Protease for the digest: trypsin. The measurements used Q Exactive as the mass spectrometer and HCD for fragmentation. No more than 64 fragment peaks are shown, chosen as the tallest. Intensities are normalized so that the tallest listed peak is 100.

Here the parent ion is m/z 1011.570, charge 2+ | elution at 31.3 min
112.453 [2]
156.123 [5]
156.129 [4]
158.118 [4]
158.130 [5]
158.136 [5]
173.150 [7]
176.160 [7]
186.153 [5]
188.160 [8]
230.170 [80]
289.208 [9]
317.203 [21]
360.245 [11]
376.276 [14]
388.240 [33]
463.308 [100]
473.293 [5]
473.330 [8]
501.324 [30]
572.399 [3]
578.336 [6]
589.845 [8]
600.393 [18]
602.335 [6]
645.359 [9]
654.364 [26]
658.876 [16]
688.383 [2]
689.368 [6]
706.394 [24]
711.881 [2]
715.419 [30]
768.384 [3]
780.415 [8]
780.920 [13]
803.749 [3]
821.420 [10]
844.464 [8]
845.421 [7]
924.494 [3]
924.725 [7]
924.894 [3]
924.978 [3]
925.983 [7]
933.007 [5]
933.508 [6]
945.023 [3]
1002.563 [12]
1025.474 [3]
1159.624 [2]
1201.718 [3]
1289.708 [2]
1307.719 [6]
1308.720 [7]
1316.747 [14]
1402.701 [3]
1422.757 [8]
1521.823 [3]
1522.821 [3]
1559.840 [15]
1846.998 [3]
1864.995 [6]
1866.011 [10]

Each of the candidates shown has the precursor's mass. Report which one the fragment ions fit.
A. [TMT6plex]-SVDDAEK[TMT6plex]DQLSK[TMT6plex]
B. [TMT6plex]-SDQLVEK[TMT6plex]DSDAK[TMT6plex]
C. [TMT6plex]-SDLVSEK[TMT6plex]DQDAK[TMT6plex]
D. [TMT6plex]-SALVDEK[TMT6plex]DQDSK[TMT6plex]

The answer is D. For the b and y ions, the match counts are 6 for A, 2 for B, 2 for C and 22 for D.

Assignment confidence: 99%
Assignments:
y1: 376.28
y2: 463.31
y3: 578.34
y4: 706.39
y5: 821.42
y6^2+: 589.85
y7: 1307.72
y7^2+: 654.36
y8: 1422.76
y8^2+: 711.88
y9: 1521.82
b1: 317.20
b2: 388.24
b3: 501.32
b4: 600.39
b5: 715.42
b6: 844.46
b7: 1201.72
b8: 1316.75
b8^2+: 658.88
b10: 1559.84
b10^2+: 780.42
y4-H2O: 688.38
y4-NH3: 689.37
y7-H2O: 1289.71
y7-H2O^2+: 645.36
a1: 289.21
a2: 360.25
a3: 473.33
a4: 572.40
precursor-H2O^2+: 1002.56
internal K[TMT6plex]D: 473.29
internal DEK[TMT6plex]: 602.34
tag ion: 230.17
b10^2+ iso1: 780.92
y7 iso1: 1308.72
y9 iso1: 1522.82